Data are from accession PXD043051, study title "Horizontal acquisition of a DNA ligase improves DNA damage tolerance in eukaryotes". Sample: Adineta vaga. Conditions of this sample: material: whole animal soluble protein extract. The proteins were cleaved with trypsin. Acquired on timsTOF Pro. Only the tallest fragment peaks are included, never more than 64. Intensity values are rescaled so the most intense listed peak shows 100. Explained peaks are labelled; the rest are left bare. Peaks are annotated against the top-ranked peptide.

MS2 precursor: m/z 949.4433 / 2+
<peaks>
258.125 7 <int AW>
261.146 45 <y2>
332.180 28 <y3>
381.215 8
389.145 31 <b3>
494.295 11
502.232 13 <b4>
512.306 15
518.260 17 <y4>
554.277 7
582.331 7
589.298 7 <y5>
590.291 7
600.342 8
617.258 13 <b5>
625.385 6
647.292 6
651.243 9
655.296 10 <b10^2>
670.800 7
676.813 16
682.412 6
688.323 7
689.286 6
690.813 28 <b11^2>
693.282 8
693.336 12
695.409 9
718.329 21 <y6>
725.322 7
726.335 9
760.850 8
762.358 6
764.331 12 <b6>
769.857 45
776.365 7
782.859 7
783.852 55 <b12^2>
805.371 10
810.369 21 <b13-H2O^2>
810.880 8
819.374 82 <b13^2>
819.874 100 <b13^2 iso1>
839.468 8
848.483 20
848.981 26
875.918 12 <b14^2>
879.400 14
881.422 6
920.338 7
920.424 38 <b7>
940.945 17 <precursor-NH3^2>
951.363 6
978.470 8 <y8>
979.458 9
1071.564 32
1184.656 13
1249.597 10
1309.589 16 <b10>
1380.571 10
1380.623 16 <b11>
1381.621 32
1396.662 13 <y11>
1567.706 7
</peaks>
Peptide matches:
  SDWLDFRPYEAWAIE 0.50
  SDWLDFRPYEAWALE 0.50
The sequence fits with Ile and with Leu.